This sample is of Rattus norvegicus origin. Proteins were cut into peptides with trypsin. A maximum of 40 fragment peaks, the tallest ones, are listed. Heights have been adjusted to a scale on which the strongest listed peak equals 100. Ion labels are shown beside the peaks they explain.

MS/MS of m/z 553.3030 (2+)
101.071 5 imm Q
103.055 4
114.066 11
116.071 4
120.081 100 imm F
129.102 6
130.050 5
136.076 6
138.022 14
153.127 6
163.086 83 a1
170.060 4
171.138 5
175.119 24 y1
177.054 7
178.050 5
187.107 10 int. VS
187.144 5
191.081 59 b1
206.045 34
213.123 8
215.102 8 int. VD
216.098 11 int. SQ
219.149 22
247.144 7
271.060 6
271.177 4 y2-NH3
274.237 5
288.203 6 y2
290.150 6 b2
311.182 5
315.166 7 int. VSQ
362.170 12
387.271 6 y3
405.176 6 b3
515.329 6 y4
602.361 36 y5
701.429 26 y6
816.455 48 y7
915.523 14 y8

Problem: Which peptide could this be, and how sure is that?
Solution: [Carbamyl]-FVDVSQVIR 90%

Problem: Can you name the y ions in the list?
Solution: y1, y2, y3, y4, y5, y6, y7 and y8.